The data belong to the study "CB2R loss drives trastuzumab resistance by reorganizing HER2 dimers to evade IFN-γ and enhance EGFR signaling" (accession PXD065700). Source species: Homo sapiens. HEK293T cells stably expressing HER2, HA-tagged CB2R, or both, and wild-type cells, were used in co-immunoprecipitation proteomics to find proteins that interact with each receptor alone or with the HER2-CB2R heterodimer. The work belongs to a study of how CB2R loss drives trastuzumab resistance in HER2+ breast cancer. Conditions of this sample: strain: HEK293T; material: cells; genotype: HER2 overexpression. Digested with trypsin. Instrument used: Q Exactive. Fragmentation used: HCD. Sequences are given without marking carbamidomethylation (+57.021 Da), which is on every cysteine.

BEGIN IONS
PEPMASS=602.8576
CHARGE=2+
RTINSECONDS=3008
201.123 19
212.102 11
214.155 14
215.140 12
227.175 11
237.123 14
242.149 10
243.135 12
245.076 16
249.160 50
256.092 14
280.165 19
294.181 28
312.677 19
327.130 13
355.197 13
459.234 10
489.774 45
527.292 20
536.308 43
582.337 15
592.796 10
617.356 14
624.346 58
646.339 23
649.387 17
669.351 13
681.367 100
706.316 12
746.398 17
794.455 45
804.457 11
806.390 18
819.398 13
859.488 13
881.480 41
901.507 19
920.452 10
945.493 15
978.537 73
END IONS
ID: LLPSLGPPGPTR
How sure: 0.99
Modifications: none
Monoisotopic mass: 1203.6976 Da
Error: +2.6 ppm
Bonds covered: 6 of 11
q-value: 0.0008
Protein: Low-density lipoprotein receptor-related protein 10 (LRP10, Q7Z4F1)
Location: 662-673
Order not fixed by the main ion series: P8-R12
Assigned peaks: 201.123: internal SL, 227.175: b2, 312.677: y6^2, 355.197: internal PSLG, 489.774: y10^2, 527.292: y5, 624.346: y6, 681.367: y7, 794.455: y8, 881.480: y9, 978.537: y10